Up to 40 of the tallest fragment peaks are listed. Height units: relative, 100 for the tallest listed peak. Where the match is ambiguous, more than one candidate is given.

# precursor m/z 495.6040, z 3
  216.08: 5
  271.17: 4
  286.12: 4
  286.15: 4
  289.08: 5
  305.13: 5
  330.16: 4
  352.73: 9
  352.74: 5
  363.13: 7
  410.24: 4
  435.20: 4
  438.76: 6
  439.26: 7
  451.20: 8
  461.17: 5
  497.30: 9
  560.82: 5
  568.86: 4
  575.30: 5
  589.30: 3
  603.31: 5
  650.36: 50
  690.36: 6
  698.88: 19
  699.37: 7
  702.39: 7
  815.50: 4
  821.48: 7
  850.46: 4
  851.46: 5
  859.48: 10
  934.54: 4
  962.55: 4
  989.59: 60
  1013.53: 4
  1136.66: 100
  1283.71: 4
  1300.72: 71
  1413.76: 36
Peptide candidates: {"ANYFLGDRFIIR": "99%"}
Molecular formula: C70H105N19O17; Monoisotopic mass: 1483.7936 Da; Intensity explained: 58%; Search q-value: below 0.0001; Source protein: DUF3570 domain-containing protein (SAMN05444388_12510, A0A1M5W928); Protein positions: 262-273; Observed mass: 1483.790 Da; Order taken from the database: R8-R12
What each peak is:
  216.08: 5 [?]
  271.17: 4 [y2-NH3]
  286.12: 4 [?]
  286.15: 4 [?]
  289.08: 5 [?]
  305.13: 5 [?]
  330.16: 4 [?]
  352.73: 9 [y5 2+]
  352.74: 5 [?]
  363.13: 7 [?]
  410.24: 4 [y6 2+]
  435.20: 4 [?]
  438.76: 6 [y7 2+]
  439.26: 7 [?]
  451.20: 8 [?]
  461.17: 5 [?]
  497.30: 9 [?]
  560.82: 5 [?]
  568.86: 4 [?]
  575.30: 5 [?]
  589.30: 3 [?]
  603.31: 5 [?]
  650.36: 50 [y10 2+]
  690.36: 6 [?]
  698.88: 19 [y11-NH3 2+]
  699.37: 7 [?]
  702.39: 7 [?]
  815.50: 4 [?]
  821.48: 7 [?]
  850.46: 4 [?]
  851.46: 5 [?]
  859.48: 10 [y7-NH3]
  934.54: 4 [?]
  962.55: 4 [?]
  989.59: 60 [y8]
  1013.53: 4 [?]
  1136.66: 100 [y9]
  1283.71: 4 [?]
  1300.72: 71 [?]
  1413.76: 36 [y11]

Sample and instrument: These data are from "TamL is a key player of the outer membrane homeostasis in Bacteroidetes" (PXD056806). The sample was sourced from Flavobacterium johnsoniae. Sample conditions: medium: CYE medium. The sample was digested using trypsin. Instrument used: timsTOF Pro.